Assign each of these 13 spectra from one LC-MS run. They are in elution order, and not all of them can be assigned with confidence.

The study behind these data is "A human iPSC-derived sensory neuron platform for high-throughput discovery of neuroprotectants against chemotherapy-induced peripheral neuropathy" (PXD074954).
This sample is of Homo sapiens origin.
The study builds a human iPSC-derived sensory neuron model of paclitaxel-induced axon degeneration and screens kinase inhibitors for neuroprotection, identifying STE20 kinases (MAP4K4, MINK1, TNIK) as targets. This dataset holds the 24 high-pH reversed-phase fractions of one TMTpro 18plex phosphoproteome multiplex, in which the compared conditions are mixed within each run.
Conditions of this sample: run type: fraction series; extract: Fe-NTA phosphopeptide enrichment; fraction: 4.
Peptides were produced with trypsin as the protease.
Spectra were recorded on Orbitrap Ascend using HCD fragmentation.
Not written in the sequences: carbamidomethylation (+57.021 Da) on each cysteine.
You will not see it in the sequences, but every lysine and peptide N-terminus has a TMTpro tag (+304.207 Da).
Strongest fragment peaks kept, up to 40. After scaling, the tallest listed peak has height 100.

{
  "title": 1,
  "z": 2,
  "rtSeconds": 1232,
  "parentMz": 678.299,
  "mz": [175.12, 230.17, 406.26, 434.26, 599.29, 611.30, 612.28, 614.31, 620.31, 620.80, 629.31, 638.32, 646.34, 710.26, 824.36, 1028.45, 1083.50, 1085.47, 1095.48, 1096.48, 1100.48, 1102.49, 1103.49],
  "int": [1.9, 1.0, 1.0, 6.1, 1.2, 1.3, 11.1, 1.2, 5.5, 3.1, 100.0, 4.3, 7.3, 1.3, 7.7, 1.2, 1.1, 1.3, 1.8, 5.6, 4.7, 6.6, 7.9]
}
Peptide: EPDS[Phospho]GSHSR
Est. probability: 30%
Could also be: EPDSGSHS[Phospho]R, 30%; EPDSGS[Phospho]HSR, 25%
Too few site-determining ions to place the modification firmly.
Ion assignments (first sequence):
- 175.12: y1
- 406.26: a1
- 434.26: b1
- 612.28: y6-H3PO4
- 629.31: precursor-H3PO4²⁺
- 646.34: b3
- 710.26: y6
- 824.36: y8-H3PO4
- 1083.50: b8-H3PO4

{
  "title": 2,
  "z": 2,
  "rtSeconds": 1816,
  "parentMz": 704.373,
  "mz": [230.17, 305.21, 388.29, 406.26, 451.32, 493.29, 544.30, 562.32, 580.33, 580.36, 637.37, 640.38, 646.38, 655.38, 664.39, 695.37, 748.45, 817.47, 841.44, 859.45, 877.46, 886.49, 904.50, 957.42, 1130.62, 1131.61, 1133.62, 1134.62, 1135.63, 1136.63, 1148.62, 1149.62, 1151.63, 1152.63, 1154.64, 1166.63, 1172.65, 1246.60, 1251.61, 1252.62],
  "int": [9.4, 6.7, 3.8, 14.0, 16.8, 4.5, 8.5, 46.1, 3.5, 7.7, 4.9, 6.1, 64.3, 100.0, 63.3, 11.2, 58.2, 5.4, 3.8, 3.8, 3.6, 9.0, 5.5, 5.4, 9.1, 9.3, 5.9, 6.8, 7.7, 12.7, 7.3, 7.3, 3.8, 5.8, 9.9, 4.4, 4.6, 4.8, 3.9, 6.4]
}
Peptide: TSS[Phospho]PAEK
Est. probability: 99%
Ion assignments:
- 305.21: intact tag
- 406.26: b1
- 451.32: y1
- 493.29: b2
- 562.32: b3-H3PO4
- 580.36: y2
- 655.38: precursor-H3PO4²⁺
- 695.37: precursor-H2O²⁺
- 748.45: y4
- 817.47: y5-H3PO4
- 859.45: b6-H3PO4
- 904.50: y6-H3PO4
- 957.42: b6

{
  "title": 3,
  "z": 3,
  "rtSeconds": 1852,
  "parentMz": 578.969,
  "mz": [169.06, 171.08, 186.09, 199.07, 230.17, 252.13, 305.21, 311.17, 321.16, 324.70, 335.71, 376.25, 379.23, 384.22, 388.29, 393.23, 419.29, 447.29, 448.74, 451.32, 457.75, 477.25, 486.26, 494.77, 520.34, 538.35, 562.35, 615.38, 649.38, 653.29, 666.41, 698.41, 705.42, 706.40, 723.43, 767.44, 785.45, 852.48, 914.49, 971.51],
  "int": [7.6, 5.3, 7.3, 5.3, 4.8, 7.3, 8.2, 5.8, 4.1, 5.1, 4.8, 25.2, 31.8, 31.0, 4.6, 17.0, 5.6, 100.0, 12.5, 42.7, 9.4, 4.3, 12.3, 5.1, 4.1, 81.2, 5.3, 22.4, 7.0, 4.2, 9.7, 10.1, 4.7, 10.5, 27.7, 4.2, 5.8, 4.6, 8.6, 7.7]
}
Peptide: AAPATS[Phospho]EGQSK
Est. probability: 55%
Could also be: AAPAT[Phospho]SEGQSK, 40%
Too few site-determining ions to place the modification firmly.
Ion assignments (first sequence):
- 186.09: internal-GQ
- 305.21: intact tag
- 324.70: y3-H2O²⁺
- 376.25: b1
- 419.29: a2
- 447.29: b2
- 451.32: y1
- 520.34: y2-H2O
- 538.35: y2
- 615.38: b4
- 649.38: y3-NH3
- 666.41: y3
- 698.41: b5-H2O
- 705.42: y4-H2O
- 706.40: y4-NH3
- 723.43: y4
- 785.45: b6-H3PO4
- 852.48: y5
- 914.49: b7-H3PO4
- 971.51: b8-H3PO4

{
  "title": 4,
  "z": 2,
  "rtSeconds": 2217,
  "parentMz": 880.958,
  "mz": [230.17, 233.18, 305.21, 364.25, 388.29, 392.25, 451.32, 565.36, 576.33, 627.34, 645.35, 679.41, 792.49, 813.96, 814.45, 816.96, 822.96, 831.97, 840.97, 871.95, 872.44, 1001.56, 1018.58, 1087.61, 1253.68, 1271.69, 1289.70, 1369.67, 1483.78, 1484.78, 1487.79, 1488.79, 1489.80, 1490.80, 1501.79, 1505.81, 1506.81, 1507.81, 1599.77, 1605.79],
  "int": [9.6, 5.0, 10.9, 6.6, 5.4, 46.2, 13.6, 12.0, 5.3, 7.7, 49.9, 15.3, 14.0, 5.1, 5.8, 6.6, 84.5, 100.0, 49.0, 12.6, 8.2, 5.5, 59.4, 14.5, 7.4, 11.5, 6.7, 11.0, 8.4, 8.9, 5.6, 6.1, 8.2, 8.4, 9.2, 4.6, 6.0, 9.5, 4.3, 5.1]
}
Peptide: SPSS[Phospho]PELNNK
Est. probability: 99%
Ion assignments:
- 305.21: intact tag
- 364.25: a1
- 392.25: b1
- 451.32: y1
- 565.36: y2
- 576.33: b3
- 645.35: b4-H3PO4
- 679.41: y3
- 792.49: y4
- 831.97: precursor-H3PO4²⁺
- 871.95: precursor-H2O²⁺
- 872.44: precursor-NH3²⁺
- 1001.56: y6-NH3
- 1018.58: y6
- 1087.61: y7-H3PO4
- 1271.69: y9-H3PO4
- 1369.67: y9

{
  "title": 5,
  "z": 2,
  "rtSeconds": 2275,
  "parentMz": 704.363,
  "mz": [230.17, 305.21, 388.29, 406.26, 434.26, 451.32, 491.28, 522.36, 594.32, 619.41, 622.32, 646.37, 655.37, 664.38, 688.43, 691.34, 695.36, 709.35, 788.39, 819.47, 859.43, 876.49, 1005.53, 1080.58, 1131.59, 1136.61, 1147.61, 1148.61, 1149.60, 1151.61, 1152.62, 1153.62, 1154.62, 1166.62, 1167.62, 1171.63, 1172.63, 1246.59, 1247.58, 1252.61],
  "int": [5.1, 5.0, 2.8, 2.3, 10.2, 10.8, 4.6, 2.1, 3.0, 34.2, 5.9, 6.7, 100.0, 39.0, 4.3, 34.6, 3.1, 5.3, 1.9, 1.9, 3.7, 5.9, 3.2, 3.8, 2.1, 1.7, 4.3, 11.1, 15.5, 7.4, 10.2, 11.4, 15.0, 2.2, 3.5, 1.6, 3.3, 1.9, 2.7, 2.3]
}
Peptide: EGMS[Phospho]PAK
Est. probability: 99%
Ion assignments:
- 305.21: intact tag
- 406.26: a1
- 434.26: b1
- 451.32: y1
- 491.28: b2
- 522.36: y2
- 594.32: a3
- 619.41: y3
- 622.32: b3
- 655.37: precursor-H3PO4²⁺
- 688.43: y4-H3PO4
- 691.34: b4-H3PO4
- 695.36: precursor-H2O²⁺
- 788.39: b5-H3PO4
- 819.47: y5-H3PO4
- 859.43: b6-H3PO4
- 876.49: y6-H3PO4

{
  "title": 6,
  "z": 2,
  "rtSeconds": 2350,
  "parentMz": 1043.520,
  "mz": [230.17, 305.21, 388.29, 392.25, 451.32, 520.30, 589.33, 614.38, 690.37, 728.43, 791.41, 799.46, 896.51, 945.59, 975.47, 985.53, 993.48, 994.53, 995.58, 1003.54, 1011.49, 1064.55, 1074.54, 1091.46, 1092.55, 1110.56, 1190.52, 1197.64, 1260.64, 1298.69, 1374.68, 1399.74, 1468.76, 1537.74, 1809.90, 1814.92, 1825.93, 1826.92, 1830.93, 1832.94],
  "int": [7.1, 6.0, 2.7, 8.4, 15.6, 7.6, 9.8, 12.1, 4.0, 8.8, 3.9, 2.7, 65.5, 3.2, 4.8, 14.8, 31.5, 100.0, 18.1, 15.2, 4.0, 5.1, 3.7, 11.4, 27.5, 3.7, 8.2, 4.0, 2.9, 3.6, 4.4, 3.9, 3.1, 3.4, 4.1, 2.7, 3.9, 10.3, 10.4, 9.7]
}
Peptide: SQS[Phospho]TTSDVPANYK
Est. probability: 98%
Ion assignments:
- 305.21: intact tag
- 392.25: b1
- 451.32: y1
- 520.30: b2
- 589.33: b3-H3PO4
- 614.38: y2
- 690.37: b4-H3PO4
- 728.43: y3
- 791.41: b5-H3PO4
- 799.46: y4
- 896.51: y5
- 993.48: b7-H3PO4
- 994.53: precursor-H3PO4²⁺
- 995.58: y6
- 1091.46: b7
- 1092.55: b8-H3PO4
- 1190.52: b8
- 1197.64: y8
- 1260.64: b10-H3PO4
- 1298.69: y9
- 1374.68: b11-H3PO4
- 1399.74: y10
- 1468.76: y11-H3PO4
- 1537.74: b12-H3PO4

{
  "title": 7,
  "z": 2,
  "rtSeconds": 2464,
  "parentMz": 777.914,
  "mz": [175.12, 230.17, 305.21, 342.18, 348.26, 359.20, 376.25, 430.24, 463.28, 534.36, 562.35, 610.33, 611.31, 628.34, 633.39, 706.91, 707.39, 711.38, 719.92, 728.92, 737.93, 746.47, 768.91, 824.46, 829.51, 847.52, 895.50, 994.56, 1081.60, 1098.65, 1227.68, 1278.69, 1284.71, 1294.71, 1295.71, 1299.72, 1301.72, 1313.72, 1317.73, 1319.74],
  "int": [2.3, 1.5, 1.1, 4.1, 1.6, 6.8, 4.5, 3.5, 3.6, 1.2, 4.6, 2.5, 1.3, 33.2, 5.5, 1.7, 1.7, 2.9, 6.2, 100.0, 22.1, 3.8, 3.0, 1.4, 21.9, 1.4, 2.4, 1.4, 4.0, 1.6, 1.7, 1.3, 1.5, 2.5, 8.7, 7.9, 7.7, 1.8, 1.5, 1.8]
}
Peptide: ASVALT[Phospho]PTAPSR
Est. probability: 98%
Ion assignments:
- 175.12: y1
- 305.21: intact tag
- 342.18: y3-NH3
- 348.26: a1
- 359.20: y3
- 376.25: b1
- 430.24: y4
- 463.28: b2
- 534.36: a3
- 562.35: b3
- 610.33: y6-H2O
- 611.31: y6-NH3
- 628.34: y6
- 633.39: b4
- 711.38: y7-H3PO4
- 728.92: precursor-H3PO4²⁺
- 746.47: b5
- 768.91: precursor-H2O²⁺
- 824.46: y8-H3PO4
- 829.51: b6-H3PO4
- 895.50: y9-H3PO4
- 994.56: y10-H3PO4
- 1081.60: y11-H3PO4
- 1098.65: b9-H3PO4

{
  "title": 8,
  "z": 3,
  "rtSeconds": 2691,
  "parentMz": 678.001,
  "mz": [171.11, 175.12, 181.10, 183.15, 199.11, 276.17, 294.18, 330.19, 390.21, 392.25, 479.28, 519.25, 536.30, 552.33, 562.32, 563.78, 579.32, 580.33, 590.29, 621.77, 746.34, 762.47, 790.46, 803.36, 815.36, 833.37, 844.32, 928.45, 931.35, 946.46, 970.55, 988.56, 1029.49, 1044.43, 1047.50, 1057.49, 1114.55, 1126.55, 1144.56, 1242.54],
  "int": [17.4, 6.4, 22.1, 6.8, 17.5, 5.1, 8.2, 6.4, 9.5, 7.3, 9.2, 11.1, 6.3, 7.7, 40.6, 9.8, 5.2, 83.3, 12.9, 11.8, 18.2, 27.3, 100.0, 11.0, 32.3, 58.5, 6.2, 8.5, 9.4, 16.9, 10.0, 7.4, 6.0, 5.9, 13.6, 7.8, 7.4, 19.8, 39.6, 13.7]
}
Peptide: SSTPLPTISSS[Phospho]AENTR
Est. probability: 70%
Could also be: SSTPLPTISS[Phospho]SAENTR, 30%
Too few site-determining ions to place the modification firmly.
Ion assignments (first sequence):
- 171.11: internal-TP-CO
- 175.12: y1
- 181.10: internal-TP-H2O
- 199.11: internal-TP
- 276.17: y2
- 390.21: y3
- 392.25: b1
- 479.28: b2
- 519.25: y4
- 552.33: a3
- 562.32: b3-H2O
- 580.33: b3
- 590.29: y5
- 621.77: y11²⁺
- 746.34: y7-H3PO4
- 762.47: a5
- 790.46: b5
- 833.37: y8-H3PO4
- 844.32: y7
- 931.35: y8
- 946.46: y9-H3PO4
- 970.55: b7-H2O
- 988.56: b7
- 1044.43: y9
- 1047.50: y10-H3PO4
- 1144.56: y11-H3PO4
- 1242.54: y11

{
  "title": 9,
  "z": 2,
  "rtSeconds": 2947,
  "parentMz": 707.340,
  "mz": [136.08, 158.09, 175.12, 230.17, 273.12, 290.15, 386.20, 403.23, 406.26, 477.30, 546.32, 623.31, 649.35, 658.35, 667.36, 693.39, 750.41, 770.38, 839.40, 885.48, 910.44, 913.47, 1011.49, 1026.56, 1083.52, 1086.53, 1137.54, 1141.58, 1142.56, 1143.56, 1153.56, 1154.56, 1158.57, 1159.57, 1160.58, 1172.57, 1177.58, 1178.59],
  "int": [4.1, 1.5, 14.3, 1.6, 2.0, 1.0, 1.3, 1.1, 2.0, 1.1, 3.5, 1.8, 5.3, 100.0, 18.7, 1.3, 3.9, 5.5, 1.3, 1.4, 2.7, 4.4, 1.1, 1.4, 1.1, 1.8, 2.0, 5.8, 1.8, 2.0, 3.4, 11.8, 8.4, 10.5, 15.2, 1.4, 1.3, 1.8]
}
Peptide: TAS[Phospho]FGYLDR
Est. probability: 99%
Ion assignments:
- 136.08: imm. Y
- 158.09: y1-NH3
- 175.12: y1
- 273.12: y2-NH3
- 290.15: y2
- 386.20: y3-NH3
- 403.23: y3
- 406.26: b1
- 477.30: b2
- 546.32: b3-H3PO4
- 623.31: y5
- 658.35: precursor-H3PO4²⁺
- 693.39: b4-H3PO4
- 750.41: b5-H3PO4
- 770.38: y6
- 839.40: y7-H3PO4
- 910.44: y8-H3PO4
- 913.47: b6-H3PO4
- 1026.56: b7-H3PO4
- 1141.58: b8-H3PO4

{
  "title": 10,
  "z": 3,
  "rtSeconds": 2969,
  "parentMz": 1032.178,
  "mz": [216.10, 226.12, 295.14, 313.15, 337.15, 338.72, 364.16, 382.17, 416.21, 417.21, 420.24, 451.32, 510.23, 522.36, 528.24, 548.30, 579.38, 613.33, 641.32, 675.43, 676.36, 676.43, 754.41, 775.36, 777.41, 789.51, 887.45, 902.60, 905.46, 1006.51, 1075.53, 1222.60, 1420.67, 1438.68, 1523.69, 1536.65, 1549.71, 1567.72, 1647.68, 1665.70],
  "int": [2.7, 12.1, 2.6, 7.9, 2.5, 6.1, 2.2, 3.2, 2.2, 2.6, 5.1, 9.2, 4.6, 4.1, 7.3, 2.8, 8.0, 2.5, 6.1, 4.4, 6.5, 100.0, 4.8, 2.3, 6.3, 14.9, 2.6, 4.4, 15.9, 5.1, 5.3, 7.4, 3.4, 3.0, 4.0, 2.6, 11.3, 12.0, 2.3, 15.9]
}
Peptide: DQQTQTS[Phospho]FSEEPQSSQLLPGAK
Est. probability: 85%
Could also be: DQQTQTSFS[Phospho]EEPQSSQLLPGAK, 10%
Too few site-determining ions to place the modification firmly.
Ion assignments (first sequence):
- 216.10: internal-QS
- 226.12: internal-PQ
- 295.14: internal-PQS-H2O
- 313.15: internal-PQS
- 338.72: y4²⁺
- 416.21: internal-SSQL
- 420.24: b1
- 451.32: y1
- 522.36: y2
- 528.24: internal-PQSSQ
- 548.30: b2
- 579.38: y3
- 641.32: internal-PQSSQL
- 676.36: b3
- 676.43: y4
- 777.41: b4
- 789.51: y5
- 887.45: b5-H2O
- 902.60: y6
- 905.46: b5
- 1006.51: b6
- 1075.53: b7-H3PO4
- 1222.60: b8-H3PO4
- 1438.68: b10-H3PO4
- 1536.65: b10
- 1567.72: b11-H3PO4
- 1647.68: b11-H2O
- 1665.70: b11

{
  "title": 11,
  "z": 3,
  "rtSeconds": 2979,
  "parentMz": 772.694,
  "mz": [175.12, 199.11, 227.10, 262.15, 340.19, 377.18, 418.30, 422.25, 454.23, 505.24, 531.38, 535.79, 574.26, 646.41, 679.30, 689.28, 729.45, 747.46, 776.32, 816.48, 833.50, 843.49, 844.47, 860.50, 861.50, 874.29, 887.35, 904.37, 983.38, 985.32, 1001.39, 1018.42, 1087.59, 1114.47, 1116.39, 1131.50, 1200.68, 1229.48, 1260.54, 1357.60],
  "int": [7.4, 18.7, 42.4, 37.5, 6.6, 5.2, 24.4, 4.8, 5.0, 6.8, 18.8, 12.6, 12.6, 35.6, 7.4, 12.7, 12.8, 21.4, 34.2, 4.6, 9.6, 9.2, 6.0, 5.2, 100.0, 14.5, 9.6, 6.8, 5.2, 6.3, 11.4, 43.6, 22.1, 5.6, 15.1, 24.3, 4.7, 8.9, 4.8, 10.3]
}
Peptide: LLDTNPEINQSDS[Phospho]QDSR
Est. probability: 99%
Ion assignments:
- 175.12: y1
- 199.11: internal-PE-CO
- 227.10: internal-PE
- 262.15: y2
- 340.19: internal-PEI
- 377.18: y3
- 418.30: b1
- 454.23: internal-NPEI
- 505.24: y4
- 531.38: b2
- 574.26: y5-H3PO4
- 646.41: b3
- 679.30: y12-H3PO4²⁺
- 689.28: y6-H3PO4
- 729.45: b4-H2O
- 747.46: b4
- 776.32: y7-H3PO4
- 833.50: a5
- 843.49: b5-H2O
- 844.47: b5-NH3
- 861.50: b5
- 874.29: y7
- 904.37: y8-H3PO4
- 985.32: y8-NH3
- 1018.42: y9-H3PO4
- 1087.59: b7
- 1116.39: y9
- 1131.50: y10-H3PO4
- 1200.68: b8
- 1229.48: y10
- 1260.54: y11-H3PO4
- 1357.60: y12-H3PO4

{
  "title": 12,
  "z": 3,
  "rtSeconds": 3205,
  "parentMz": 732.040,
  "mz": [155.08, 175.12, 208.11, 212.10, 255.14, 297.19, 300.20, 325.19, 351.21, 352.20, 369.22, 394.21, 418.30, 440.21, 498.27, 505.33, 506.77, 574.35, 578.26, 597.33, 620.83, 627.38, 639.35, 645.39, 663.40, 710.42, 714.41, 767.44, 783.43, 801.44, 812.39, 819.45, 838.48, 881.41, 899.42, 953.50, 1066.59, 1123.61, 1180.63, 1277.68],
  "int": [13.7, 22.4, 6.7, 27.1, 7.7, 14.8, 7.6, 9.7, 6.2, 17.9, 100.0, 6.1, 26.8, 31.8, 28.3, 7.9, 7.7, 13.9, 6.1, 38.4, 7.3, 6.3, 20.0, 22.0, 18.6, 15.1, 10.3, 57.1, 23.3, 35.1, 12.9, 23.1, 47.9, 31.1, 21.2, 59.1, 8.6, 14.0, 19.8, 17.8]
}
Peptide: LSSASS[Phospho]PGGLDAGLVEPPR
Est. probability: 40%
Could also be: LSS[Phospho]ASSPGGLDAGLVEPPR, 35%; LSSAS[Phospho]SPGGLDAGLVEPPR, 25%
Too few site-determining ions to place the modification firmly.
Ion assignments (first sequence):
- 155.08: internal-PG
- 175.12: y1
- 212.10: internal-PGG
- 255.14: y2-NH3
- 325.19: internal-PGGL
- 351.21: y3-H2O
- 352.20: y3-NH3
- 369.22: y3
- 418.30: b1
- 440.21: internal-PGGLD
- 498.27: y4
- 505.33: b2
- 574.35: b3-H2O
- 597.33: y5
- 639.35: y13²⁺
- 645.39: b4-H2O
- 663.40: b4
- 710.42: y6
- 767.44: y7
- 819.45: b6-H3PO4
- 838.48: y8
- 899.42: b6-H2O
- 953.50: y9
- 1066.59: y10
- 1123.61: y11
- 1180.63: y12
- 1277.68: y13

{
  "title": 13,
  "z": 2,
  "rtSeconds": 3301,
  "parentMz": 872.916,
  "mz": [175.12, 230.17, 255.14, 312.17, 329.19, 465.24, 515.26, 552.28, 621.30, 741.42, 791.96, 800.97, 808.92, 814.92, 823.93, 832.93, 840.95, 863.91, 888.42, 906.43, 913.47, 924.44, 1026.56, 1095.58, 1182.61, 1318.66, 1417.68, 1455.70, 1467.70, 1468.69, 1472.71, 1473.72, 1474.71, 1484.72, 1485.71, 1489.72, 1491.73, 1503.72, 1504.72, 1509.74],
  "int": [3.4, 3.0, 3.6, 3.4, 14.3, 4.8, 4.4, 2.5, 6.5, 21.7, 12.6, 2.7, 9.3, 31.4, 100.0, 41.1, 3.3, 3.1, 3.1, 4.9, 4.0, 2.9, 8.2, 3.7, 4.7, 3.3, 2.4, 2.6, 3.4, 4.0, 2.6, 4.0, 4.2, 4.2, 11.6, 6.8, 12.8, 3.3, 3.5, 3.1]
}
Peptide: CSS[Phospho]LGDLLGEGPR
Est. probability: 98%
Ion assignments:
- 175.12: y1
- 255.14: y2-NH3
- 312.17: y3-NH3
- 329.19: y3
- 465.24: b1
- 515.26: y5
- 552.28: b2
- 621.30: b3-H3PO4
- 741.42: y7
- 823.93: precursor-H3PO4²⁺
- 863.91: precursor-H2O²⁺
- 906.43: b6-H3PO4
- 913.47: y9
- 1026.56: y10
- 1095.58: y11-H3PO4
- 1182.61: y12-H3PO4
- 1318.66: b10-H3PO4